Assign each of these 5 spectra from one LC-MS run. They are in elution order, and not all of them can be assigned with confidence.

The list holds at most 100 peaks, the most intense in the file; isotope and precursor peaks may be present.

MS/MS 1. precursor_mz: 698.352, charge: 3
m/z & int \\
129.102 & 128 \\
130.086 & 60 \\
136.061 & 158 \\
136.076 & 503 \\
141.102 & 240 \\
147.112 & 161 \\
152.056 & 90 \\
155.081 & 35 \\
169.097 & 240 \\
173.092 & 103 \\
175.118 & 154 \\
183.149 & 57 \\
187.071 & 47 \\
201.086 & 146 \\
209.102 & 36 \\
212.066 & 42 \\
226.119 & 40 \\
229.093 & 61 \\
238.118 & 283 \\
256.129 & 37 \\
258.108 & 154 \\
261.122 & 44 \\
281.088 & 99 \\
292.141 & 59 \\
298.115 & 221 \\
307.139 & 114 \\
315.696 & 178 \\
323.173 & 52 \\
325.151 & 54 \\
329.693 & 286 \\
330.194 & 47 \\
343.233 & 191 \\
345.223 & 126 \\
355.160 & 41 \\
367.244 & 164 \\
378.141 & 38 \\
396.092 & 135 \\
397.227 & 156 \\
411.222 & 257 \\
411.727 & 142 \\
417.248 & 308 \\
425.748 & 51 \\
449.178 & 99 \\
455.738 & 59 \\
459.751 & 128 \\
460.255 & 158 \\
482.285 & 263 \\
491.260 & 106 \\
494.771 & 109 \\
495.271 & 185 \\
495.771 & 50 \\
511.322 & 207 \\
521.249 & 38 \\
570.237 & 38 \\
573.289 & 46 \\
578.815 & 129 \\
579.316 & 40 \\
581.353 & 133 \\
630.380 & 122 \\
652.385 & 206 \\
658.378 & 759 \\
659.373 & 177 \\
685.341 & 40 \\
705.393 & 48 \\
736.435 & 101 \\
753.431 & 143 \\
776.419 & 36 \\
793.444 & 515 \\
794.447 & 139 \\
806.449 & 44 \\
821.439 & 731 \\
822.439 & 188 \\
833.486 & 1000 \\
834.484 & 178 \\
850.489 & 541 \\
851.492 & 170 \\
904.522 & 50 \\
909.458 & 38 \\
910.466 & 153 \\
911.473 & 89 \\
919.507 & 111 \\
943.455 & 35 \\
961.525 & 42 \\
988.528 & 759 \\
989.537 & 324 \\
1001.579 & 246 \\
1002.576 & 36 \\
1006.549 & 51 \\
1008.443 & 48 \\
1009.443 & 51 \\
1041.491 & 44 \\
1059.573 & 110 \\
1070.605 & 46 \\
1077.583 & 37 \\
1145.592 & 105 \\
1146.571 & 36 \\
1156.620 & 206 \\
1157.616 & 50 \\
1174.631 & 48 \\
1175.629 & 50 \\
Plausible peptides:
1. PIRPGHYPASS(+79.97)PTAVHAVR (0.98)
Matched peaks: 136.076 -> immonium Y, 175.118 -> y1, 183.149 -> a2, 238.118 -> internal PAS-H2O, 256.129 -> internal PAS, 292.141 -> internal PGH, 329.693 -> b6^2, 330.194 -> b6^2 isotope, 345.223 -> y3, 367.244 -> b3, 411.222 -> b7^2, 411.727 -> b7^2 isotope, 425.748 -> y8^2, 459.751 -> b8^2, 460.255 -> y9-H3PO4^2, 482.285 -> y4, 495.271 -> b9^2, 495.771 -> b9^2 isotope, 573.289 -> b11-H3PO4^2, 581.353 -> y5, 630.380 -> a6, 652.385 -> y6, 658.378 -> b6, 753.431 -> y7, 793.444 -> a7, 794.447 -> a7 isotope, 821.439 -> b7, 822.439 -> b7 isotope, 850.489 -> y8, 851.492 -> y8 isotope, 919.507 -> y9-H3PO4, 1006.549 -> y10-H3PO4, 1077.583 -> y11-H3PO4, 1145.592 -> b11-H3PO4, 1174.631 -> y12-H3PO4, 1175.629 -> y12-H3PO4 isotope

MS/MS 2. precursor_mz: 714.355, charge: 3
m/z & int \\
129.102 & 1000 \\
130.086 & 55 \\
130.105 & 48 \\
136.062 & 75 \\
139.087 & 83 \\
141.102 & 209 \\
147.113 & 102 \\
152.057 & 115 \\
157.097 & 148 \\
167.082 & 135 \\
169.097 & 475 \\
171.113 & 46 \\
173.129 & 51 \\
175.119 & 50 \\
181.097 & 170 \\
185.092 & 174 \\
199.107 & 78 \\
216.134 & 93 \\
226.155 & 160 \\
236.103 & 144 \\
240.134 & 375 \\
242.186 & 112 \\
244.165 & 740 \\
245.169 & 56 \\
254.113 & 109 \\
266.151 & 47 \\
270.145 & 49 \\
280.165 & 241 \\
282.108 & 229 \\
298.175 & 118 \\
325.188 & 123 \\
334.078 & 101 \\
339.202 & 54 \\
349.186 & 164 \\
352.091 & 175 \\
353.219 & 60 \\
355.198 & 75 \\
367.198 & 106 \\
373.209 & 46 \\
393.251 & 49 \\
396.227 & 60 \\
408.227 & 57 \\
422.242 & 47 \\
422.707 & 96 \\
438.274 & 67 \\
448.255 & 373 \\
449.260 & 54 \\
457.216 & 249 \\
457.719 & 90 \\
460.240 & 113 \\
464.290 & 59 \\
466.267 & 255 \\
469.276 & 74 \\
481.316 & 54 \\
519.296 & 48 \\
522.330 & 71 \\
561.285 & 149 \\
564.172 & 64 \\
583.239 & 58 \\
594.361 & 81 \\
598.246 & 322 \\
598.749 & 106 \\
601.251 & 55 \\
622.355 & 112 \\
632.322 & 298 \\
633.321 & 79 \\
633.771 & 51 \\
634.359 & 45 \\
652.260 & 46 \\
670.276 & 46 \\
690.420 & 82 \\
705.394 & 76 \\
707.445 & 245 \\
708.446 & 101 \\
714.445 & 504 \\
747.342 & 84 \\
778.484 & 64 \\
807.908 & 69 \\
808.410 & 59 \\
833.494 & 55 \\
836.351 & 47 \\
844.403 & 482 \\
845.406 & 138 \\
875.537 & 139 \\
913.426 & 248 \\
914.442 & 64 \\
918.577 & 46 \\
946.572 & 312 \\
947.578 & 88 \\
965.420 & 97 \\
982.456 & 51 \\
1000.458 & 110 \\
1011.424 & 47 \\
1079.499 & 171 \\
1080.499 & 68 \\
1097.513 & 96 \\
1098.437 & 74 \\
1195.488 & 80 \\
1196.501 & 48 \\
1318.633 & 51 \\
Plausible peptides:
1. LKPAPTVPAAPSS(+79.97)PDATSEPK (0.98)
Matched peaks: 129.102 -> y1-H2O, 130.086 -> y1-NH3, 130.105 -> y1-H2O isotope, 147.113 -> y1, 226.155 -> y2-H2O, 240.134 -> internal PAA, 242.186 -> b2, 244.165 -> y2, 245.169 -> y2 isotope, 266.151 -> internal PAP, 270.145 -> internal APT, 280.165 -> internal PTV-H2O, 298.175 -> internal PTV, 334.078 -> internal PSS(+79.97)-H2O, 339.202 -> internal VPAA, 352.091 -> internal PSS(+79.97), 355.198 -> y3-H2O, 367.198 -> internal PAPT, 373.209 -> y3, 393.251 -> b4-NH3, 422.707 -> y8^2, 438.274 -> b9^2, 457.216 -> y9-H3PO4^2, 457.719 -> y9-H3PO4^2 isotope, 460.240 -> y4, 466.267 -> internal PAPTV, 561.285 -> y5, 564.172 -> internal PSS(+79.97)PD, 598.246 -> y11^2, 598.749 -> y11^2 isotope, 632.322 -> y6, 633.321 -> y6 isotope, 633.771 -> y12^2, 690.420 -> b7-NH3, 707.445 -> b7, 708.446 -> b7 isotope, 844.403 -> y8, 845.406 -> y8 isotope, 875.537 -> b9, 913.426 -> y9-H3PO4, 918.577 -> a10, 946.572 -> b10, 947.578 -> b10 isotope, 1000.458 -> y10-H3PO4, 1097.513 -> y11-H3PO4, 1098.437 -> y10, 1195.488 -> y11, 1196.501 -> y11 isotope

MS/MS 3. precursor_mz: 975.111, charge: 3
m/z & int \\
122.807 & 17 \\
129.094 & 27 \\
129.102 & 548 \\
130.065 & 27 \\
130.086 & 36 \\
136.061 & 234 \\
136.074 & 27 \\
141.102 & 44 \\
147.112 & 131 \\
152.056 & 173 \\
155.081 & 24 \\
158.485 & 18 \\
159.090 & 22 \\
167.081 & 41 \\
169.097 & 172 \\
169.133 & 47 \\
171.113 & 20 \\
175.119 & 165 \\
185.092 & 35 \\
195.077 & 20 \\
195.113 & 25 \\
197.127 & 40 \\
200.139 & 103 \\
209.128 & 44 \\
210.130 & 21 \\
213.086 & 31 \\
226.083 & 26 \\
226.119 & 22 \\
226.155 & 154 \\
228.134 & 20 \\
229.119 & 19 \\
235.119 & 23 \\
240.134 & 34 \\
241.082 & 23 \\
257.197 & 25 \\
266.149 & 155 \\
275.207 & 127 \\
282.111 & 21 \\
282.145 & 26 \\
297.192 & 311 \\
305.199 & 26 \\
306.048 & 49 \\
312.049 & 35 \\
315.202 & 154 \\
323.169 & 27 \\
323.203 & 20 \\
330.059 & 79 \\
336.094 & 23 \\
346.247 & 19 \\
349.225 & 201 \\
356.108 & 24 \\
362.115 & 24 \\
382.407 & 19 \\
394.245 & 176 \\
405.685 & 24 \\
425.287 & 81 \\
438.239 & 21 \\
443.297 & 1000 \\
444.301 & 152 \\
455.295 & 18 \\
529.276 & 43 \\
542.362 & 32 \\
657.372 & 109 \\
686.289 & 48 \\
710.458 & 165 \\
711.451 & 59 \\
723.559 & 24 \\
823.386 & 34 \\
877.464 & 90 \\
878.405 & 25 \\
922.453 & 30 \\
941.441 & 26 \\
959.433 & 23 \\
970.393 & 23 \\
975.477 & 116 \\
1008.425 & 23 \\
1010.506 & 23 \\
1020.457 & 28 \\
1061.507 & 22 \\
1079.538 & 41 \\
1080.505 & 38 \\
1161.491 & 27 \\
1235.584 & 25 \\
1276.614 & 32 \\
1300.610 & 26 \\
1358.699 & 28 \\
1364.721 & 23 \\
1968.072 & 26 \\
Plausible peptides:
1. KPPAPPS(+79.97)PVQSQS(+79.97)PSTNWS(+79.97)PAVPAKK (0.70)
2. KPPAPPS(+79.97)PVQS(+79.97)QSPSTNWS(+79.97)PAVPAKK (0.20)
The site of the modification is ambiguous.
Matched peaks (top candidate): 129.102 -> y1-H2O, 130.086 -> y1-NH3, 147.112 -> y1, 159.090 -> immonium W, 209.128 -> b2-NH3, 226.155 -> b2, 257.197 -> y2-H2O, 266.149 -> internal PPA, 275.207 -> y2, 297.192 -> internal PAK, 305.199 -> b3-H2O, 323.203 -> b3, 336.094 -> internal S(+79.97)PA, 346.247 -> y3, 394.245 -> b4, 425.287 -> y4-H2O, 443.297 -> y4, 444.301 -> y4 isotope, 542.362 -> y5, 657.372 -> b7-H3PO4, 686.289 -> internal PPS(+79.97)PVQ, 710.458 -> y7, 877.464 -> y8, 1061.507 -> b10-H2O, 1079.538 -> b10, 1276.614 -> b12-H2O, 1300.610 -> y24-H3PO4^2, 1364.721 -> y13-H3PO4

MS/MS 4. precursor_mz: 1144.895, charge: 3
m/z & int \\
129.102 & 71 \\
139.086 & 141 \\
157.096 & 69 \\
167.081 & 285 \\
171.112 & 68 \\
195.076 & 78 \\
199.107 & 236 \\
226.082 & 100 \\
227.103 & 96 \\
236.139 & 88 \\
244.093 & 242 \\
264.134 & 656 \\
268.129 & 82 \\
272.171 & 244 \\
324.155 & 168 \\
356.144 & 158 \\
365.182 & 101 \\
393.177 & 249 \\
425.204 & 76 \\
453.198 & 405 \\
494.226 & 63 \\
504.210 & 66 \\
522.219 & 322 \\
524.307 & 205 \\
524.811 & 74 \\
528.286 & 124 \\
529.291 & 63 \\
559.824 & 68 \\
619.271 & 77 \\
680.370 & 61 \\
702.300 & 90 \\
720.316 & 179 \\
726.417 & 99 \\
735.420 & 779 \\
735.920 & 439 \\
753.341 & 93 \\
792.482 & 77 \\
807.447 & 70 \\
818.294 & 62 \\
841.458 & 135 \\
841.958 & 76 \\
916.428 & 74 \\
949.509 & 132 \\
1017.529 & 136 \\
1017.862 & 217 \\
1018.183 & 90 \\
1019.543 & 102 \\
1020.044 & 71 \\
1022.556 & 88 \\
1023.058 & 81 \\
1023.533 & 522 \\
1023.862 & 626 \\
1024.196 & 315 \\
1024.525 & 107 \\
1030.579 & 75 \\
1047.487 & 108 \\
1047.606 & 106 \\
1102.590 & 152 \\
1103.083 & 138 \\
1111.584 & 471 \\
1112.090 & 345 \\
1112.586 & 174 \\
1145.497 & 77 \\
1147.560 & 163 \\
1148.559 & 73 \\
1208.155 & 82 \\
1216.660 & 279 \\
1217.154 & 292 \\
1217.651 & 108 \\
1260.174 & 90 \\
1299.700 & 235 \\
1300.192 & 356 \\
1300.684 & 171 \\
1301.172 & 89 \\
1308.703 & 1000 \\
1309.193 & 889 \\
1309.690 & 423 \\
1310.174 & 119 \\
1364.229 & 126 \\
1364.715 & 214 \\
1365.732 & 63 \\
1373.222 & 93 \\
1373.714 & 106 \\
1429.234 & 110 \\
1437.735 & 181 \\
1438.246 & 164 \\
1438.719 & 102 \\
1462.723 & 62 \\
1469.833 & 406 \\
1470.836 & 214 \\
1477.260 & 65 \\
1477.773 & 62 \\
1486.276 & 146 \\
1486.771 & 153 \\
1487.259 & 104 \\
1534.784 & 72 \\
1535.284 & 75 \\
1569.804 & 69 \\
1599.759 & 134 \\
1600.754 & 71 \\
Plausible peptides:
1. TPS(+79.97)PPEEPSPLPSPTASPNHTLAPASPAPVRPR (0.60)
2. TPSPPEEPS(+79.97)PLPSPTASPNHTLAPASPAPVRPR (0.10)
3. TPSPPEEPSPLPS(+79.97)PTASPNHTLAPASPAPVRPR (0.10)
4. TPSPPEEPSPLPSPTAS(+79.97)PNHTLAPASPAPVRPR (0.05)
The site of the modification is ambiguous.
Matched peaks (top candidate): 171.112 -> a2, 199.107 -> b2, 268.129 -> b3-H3PO4, 272.171 -> y2, 324.155 -> internal PPE, 356.144 -> internal PEE, 365.182 -> b4-H3PO4, 453.198 -> internal PPEE, 524.307 -> y10^2, 524.811 -> y10^2 isotope, 559.824 -> y11^2, 720.316 -> b7-H3PO4, 726.417 -> y14-H2O^2, 735.420 -> y14^2, 735.920 -> y14^2 isotope, 792.482 -> y7, 818.294 -> b7, 1030.579 -> y10-NH3, 1047.606 -> y10, 1102.590 -> y22-NH3^2, 1103.083 -> y22-NH3^2 isotope, 1299.700 -> y26-NH3^2, 1300.192 -> y26-NH3^2 isotope, 1300.684 -> y26-NH3^2 2nd isotope, 1469.833 -> y14, 1470.836 -> y14 isotope, 1477.260 -> y29-NH3^2, 1477.773 -> y29-NH3^2 isotope

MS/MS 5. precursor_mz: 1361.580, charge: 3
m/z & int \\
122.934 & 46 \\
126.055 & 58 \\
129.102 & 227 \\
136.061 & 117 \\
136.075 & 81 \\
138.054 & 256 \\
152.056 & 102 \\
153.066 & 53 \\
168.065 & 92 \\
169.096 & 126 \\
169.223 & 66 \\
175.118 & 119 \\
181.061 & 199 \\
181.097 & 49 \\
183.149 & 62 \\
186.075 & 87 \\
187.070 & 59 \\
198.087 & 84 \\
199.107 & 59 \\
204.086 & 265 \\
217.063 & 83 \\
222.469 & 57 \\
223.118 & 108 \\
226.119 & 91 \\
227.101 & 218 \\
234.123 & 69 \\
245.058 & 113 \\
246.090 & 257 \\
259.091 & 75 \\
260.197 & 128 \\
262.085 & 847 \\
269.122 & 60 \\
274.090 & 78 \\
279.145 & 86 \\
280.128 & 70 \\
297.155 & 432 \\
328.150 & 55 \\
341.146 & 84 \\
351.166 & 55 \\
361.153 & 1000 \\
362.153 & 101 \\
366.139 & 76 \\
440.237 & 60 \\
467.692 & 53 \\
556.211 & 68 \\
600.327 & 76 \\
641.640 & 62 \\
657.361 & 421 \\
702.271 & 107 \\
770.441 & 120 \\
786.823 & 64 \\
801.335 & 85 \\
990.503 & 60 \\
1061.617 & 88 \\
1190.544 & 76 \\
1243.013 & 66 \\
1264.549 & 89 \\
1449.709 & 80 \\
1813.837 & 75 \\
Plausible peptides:
1. M(+15.99)NVPETMNEVLDMS(+79.97)DDEGEDAITGDTDKYLGPQDLK as its M+1 isotope (0.30)
2. M(+15.99)NVPET(+79.97)MNEVLDMSDDEGEDAITGDTDKYLGPQDLK as its M+1 isotope (0.15)
3. M(+15.99)NVPETMNEVLDMSDDEGEDAIT(+79.97)GDTDKYLGPQDLK as its M+1 isotope (0.10)
The site of the modification is ambiguous.
Matched peaks (top candidate): 129.102 -> y1-H2O, 136.075 -> immonium Y, 198.087 -> b2-CH4SO, 245.058 -> b2-NH3, 260.197 -> y2, 262.085 -> b2, 297.155 -> b3-CH4SO, 328.150 -> internal PET, 341.146 -> internal PQD, 361.153 -> b3, 362.153 -> b3 isotope, 600.327 -> y5, 657.361 -> y6, 702.271 -> internal PETMNE, 770.441 -> y7, 801.335 -> b7-H2O, 1061.617 -> y9, 1449.709 -> y13

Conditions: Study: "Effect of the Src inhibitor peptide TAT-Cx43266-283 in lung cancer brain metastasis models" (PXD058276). The sample material stems from Mus musculus. The study tests whether the Src inhibitor peptide TAT-Cx43266-283 acts against lung cancer brain metastasis, using cancer stem cells from the murine LLC lung cancer line in vitro and as intracranial implants in immunocompetent mice. Phosphoproteomics of cells or brain tumour tissue was used to find signalling pathways changed by the peptide. Sample conditions: extract: phosphopeptides (titanium dioxide enrichment). Proteolysis was carried out with trypsin. Mass spectrometer used: Q Exactive.